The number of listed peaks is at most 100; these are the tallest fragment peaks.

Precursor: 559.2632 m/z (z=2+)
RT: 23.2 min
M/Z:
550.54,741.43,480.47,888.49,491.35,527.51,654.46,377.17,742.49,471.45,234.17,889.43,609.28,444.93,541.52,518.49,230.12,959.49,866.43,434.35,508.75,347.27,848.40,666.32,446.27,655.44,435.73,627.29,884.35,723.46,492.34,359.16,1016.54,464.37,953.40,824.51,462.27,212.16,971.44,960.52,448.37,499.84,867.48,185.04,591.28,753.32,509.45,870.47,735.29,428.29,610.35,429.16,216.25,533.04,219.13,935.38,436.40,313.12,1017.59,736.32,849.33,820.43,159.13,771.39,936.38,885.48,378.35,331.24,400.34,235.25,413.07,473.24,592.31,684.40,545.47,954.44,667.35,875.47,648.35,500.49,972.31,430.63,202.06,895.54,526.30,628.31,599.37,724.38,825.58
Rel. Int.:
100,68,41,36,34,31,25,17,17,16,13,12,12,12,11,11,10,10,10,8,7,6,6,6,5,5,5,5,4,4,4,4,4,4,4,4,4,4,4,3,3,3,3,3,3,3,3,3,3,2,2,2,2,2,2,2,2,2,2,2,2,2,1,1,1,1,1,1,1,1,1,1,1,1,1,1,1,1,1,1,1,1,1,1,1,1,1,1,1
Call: TGAM(+15.99)SYGSISK
Conf.: 0.99
Could also be: none
Elemental formula: C46H76N12O18S | Error: -0.2 ppm | Matched intensity: 80% | Backbone bonds with an ion: 10 of 10 | Neutral mass: 1116.512 Da
Identified fragments: 212.16 (b3-H2O); 216.25 (y2-H2O); 230.12 (b3); 234.17 (y2); 347.27 (y3); 359.16 (b4-H2O); 377.17 (b4); 378.35 (b4 13C); 434.35 (y4); 444.93 (y8++); 446.27 (b5-H2O); 464.37 (b5); 471.45 (y9-H2O++); 480.47 (y9++); 491.35 (y5); 492.34 (y5 13C); 508.75 (y10++); 550.54 (p-H2O++); 609.28 (b6-H2O); 610.35 (b6-H2O 13C); 627.29 (b6); 628.31 (b6 13C); 654.46 (y6); 655.44 (y6 13C); 666.32 (b7-H2O); 667.35 (b7-H2O 13C); 723.46 (y7-H2O); 741.43 (y7); 742.49 (y7 13C); 753.32 (b8-H2O); 866.43 (b9-H2O); 867.48 (b9-H2O 13C); 870.47 (y8-H2O); 884.35 (b9); 885.48 (b9 13C); 888.49 (y8); 889.43 (y8 13C); 953.40 (b10-H2O); 954.44 (b10-H2O 13C); 959.49 (y9); 960.52 (y9 13C); 971.44 (b10); 972.31 (b10 13C); 1016.54 (y10); 1017.59 (y10 13C)

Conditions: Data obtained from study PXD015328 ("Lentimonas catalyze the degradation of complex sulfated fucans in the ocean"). The study examines how the marine verrucomicrobium Lentimonas sp. CC4 degrades complex sulfated fucans from brown algae using a large plasmid carrying many glycoside hydrolases and sulfatases. Proteomes were compared across cultures grown in minimal medium on different carbon sources (iota-carrageenan, galactose, fucose, and sulfated fucans from two algae), in triplicate. Conditions of this sample: organism: Lentimonas sp; material: cells; extract: soluble proteins, in-gel tryptic digest. The proteins had been digested by trypsin. Fragmentation was carried out by CID, with LTQ Orbitrap as the instrument. Expect fragment mass errors of up to 0.5 m/z.